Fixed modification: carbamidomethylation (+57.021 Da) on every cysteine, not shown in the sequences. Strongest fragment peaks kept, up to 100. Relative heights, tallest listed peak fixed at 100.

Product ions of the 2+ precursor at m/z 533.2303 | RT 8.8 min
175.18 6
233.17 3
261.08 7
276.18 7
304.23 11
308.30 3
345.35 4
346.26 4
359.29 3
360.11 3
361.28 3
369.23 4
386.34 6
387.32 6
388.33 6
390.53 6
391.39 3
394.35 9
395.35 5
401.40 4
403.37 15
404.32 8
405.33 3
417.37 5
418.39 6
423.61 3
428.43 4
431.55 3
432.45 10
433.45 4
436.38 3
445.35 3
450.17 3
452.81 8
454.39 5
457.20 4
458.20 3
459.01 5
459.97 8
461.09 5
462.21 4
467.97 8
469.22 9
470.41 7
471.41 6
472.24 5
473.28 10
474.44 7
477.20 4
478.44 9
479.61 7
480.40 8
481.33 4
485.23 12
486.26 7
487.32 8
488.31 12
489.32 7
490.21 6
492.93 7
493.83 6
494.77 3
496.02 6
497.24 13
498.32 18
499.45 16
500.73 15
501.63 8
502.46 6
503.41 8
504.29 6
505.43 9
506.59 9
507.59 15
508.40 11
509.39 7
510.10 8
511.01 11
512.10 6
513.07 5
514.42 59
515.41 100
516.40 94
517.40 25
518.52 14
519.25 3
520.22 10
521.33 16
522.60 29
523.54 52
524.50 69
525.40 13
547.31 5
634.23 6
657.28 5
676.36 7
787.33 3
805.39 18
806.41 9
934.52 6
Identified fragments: 524.50 p-H2O^2, 805.39 y(6), 403.37 y(6)^2, 304.23 y(2), 432.45 y(3), 806.41 y(6)+i, 261.08 b(2), 676.36 y(5), 634.23 b(5), 934.52 y(7), 175.18 y(1), 547.31 y(4), 433.45 y(3)+i, 233.17 a(2), 519.25 b(4)
Ranked matches:
* MEEEDKER	good
Molecular formula: C41H68N12O19S; Theoretical neutral mass: 1064.4444 Da; Mass error: +1.5 ppm; Intensity explained: 16%; Backbone bonds with an ion: 7 of 7; Residues the ladder does not order: none

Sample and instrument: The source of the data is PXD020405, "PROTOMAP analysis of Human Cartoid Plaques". Species: Homo sapiens. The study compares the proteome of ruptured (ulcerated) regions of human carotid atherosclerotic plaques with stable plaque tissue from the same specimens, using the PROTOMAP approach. Sample conditions: material: carotid atherosclerotic plaque tissue; clinical group: carotid atherosclerosis; method: SDS-PAGE in-gel tryptic digest, label-free LC-MS/MS; fraction: gel band 4. Digestion protease: trypsin. Method used for fragmentation: CID. Fragments were measured at unit resolution, so match them within 0.5 m/z.